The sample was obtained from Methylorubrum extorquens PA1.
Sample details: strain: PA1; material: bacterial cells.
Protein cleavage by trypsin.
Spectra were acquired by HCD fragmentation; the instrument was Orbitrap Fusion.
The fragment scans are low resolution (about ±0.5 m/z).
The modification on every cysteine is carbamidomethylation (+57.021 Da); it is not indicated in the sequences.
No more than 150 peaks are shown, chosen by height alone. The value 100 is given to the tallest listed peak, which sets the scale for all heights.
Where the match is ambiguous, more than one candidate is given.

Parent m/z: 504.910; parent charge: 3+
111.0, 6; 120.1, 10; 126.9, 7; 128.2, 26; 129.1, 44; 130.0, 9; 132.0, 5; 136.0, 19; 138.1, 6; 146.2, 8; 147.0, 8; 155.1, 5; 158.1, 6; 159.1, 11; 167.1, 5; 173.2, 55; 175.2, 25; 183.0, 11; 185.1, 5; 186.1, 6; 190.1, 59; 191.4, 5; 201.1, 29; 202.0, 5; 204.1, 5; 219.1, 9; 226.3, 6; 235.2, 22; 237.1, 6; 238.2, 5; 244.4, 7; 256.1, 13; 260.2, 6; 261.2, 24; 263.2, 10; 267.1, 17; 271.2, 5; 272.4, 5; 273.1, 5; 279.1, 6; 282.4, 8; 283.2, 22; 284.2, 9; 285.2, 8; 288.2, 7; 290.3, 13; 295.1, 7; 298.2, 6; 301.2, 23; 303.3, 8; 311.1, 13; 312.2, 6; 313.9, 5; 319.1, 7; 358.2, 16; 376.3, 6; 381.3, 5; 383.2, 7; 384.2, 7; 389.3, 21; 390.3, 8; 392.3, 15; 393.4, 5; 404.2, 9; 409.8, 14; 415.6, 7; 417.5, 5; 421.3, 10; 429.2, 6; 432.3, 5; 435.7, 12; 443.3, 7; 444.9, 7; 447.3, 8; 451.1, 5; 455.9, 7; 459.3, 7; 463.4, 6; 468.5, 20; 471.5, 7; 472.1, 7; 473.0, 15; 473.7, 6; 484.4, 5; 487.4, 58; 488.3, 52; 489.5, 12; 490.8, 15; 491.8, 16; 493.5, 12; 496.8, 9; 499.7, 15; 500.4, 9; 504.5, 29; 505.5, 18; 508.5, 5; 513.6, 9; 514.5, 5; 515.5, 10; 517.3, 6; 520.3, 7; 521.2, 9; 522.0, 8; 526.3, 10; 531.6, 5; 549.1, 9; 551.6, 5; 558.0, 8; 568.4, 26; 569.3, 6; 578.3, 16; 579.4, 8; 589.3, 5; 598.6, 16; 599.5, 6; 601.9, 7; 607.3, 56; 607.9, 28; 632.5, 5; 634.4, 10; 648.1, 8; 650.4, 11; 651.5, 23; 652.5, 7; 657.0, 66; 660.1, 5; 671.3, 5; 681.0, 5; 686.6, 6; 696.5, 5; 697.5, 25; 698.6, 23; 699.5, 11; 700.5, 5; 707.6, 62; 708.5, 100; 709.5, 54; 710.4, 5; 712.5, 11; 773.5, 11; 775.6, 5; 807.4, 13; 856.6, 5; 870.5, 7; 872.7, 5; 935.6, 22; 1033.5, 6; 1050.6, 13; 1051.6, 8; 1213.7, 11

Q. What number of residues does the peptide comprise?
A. 13 residues long.

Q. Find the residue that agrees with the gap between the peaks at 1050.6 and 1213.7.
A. That is a gap of 163.1, so it matches tyrosine (Y) (residue mass 163.1).

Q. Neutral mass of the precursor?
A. 1511.708 Da, from (m/z − 1.00728) × 3.

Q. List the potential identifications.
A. VTVYDKNDWMGGK (0.99)

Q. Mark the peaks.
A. [(657.0, "y11(2+)"), (707.6, "y12(2+)"), (607.3, "y10(2+)"), (173.2, "a2"), (129.1, "y1-18"), (201.1, "b2"), (261.2, "y3"), (935.6, "y8 or b8"), (468.5, "y8(2+) or b8(2+)"), (136.0, "imm. Y"), (578.3, "y5 or b5"), (392.3, "y4"), (1050.6, "y9"), (807.4, "y7"), (1213.7, "y10"), (159.1, "imm. W"), (404.2, "y7(2+)"), (1051.6, "y9 13C"), (463.4, "b4"), (393.4, "y4 13C"), (272.4, "a3"), (204.1, "y2")]